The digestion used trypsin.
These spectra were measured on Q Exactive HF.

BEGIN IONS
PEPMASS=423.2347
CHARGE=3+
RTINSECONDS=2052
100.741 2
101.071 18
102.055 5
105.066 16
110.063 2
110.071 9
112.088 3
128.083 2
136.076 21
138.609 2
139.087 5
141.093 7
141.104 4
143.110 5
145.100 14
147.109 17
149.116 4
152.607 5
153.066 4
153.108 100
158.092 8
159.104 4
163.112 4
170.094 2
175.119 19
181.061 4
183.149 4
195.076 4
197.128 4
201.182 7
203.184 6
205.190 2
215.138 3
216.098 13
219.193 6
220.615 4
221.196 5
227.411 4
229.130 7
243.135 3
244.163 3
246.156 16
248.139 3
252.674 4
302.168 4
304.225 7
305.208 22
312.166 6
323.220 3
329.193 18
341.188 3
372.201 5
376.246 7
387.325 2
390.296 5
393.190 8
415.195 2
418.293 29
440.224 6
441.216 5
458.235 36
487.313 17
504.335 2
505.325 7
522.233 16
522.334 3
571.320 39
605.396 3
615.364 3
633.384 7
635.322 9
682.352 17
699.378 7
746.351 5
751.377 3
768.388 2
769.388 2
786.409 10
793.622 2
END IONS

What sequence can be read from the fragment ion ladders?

Charge 3+ and m/z 423.2347 put the neutral mass of the precursor at 1266.682 Da.

Take water plus a proton (19.018) as the start and read the y series from the C-terminus:
y1 175.119: +156.101 = R
y2 246.156: +71.037 = A
y3 393.190: +147.034 = M(+15.99)
y4 522.233: +129.043 = E
y5 635.322: +113.089 = L/I
Between the last y ion and the whole peptide (MH+): 632.37 = residues left unassigned

b ladder, starting at 1.007 for a proton, read from the N-terminus:
b1 418.293: +417.286 = L/I with the terminal +304.21
b2 505.325: +87.032 = S
b3 633.384: +128.059 = Q

This spectrum was matched to (+304.21)-ISQLEM(+15.99)AR, which has a computed mass of 1266.691 Da. Note that the steps do not separate L from I.

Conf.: 99%
Ions assigned: 101.07 = Q immonium, 102.06 = E immonium, 112.09 = R-NH3 immonium, 158.09 = y1-NH3+, 175.12 = y1+, 229.13 = y2-NH3+, 246.16 = y2+, 329.19 = y3-CH4SO+, 390.30 = a1+, 393.19 = y3+, 418.29 = b1+, 458.24 = y4-CH4SO+, 487.31 = b2-H2O+, 505.33 = b2+, 522.23 = y4+, 571.32 = y5-CH4SO+, 605.40 = a3+, 633.38 = b3+, 635.32 = y5+, 699.38 = y6-CH4SO+, 746.35 = y6-NH3+, 786.41 = y7-CH4SO+